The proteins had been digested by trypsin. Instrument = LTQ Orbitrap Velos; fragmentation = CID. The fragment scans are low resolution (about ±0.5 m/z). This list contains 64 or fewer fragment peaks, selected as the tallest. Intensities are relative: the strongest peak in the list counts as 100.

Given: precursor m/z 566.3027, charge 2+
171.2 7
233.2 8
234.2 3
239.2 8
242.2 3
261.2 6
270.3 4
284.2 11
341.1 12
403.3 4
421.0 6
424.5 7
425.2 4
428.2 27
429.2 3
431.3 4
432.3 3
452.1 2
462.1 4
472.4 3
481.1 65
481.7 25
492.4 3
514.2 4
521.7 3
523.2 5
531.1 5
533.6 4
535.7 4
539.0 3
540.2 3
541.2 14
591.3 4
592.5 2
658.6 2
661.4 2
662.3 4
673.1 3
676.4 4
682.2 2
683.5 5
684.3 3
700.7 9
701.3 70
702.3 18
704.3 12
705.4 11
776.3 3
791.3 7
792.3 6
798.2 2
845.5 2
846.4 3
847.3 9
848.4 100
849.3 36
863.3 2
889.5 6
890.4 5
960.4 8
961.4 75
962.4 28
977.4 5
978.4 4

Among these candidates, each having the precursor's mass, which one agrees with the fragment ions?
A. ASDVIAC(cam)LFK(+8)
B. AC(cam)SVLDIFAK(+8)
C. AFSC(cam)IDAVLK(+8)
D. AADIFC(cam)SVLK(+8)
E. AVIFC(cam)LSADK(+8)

E
Matched b and y fragment ions: 2 for A, 2 for B, 2 for C, 2 for D and 17 for E.

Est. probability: 99%
Interpreted peaks:
171.2 b2
284.2 b3
341.1 y3
403.3 a4
428.2 y4
429.2 y4 isotope
431.3 b4
481.1 y8^2
541.2 y5
591.3 b5
676.4 a6
701.3 y6
702.3 y6 isotope
704.3 b6
791.3 b7
848.4 y7
849.3 y7 isotope
960.4 b9-17
961.4 y8
962.4 y8 isotope
977.4 b9
978.4 b9 isotope